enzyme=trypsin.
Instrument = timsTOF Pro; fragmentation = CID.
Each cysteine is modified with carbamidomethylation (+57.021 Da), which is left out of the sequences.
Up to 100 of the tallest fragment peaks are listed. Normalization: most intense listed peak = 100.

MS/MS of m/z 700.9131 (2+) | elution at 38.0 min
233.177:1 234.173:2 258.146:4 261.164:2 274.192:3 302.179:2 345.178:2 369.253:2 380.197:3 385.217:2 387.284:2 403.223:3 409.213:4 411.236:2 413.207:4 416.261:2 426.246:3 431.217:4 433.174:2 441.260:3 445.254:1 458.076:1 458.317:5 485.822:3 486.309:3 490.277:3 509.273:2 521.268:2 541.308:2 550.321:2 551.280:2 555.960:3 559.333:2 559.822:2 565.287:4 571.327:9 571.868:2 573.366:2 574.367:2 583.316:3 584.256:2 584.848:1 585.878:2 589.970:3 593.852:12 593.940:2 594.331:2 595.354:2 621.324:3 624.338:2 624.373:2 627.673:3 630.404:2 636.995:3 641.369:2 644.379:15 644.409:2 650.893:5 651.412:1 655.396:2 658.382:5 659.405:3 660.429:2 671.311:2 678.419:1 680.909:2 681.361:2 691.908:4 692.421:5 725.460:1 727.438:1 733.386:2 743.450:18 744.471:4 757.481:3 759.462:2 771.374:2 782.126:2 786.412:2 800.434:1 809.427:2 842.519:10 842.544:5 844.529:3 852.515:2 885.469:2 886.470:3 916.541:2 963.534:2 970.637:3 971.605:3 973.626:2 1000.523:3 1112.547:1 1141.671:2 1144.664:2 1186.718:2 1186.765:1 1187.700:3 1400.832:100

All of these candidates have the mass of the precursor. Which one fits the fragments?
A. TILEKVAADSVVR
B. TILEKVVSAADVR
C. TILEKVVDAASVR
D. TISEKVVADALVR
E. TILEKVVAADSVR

Answer: D
Match counts for b and y ions: 2 for A, 2 for B, 2 for C, 8 for D and 2 for E.

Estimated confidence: 99%
Ions assigned: y2 (274.192), y4 (458.317), y6 (644.379), y7 (743.450), y8 (842.519), y11++ (593.852), b3 (302.179), b4 (431.217), b6 (658.382), y11-H2O++ (584.848), b4-H2O (413.207), b5-H2O (541.308), b6-NH3 (641.369), a4 (403.223), parent-H2O++ (691.908), parent (1400.832), internal SEK (345.178)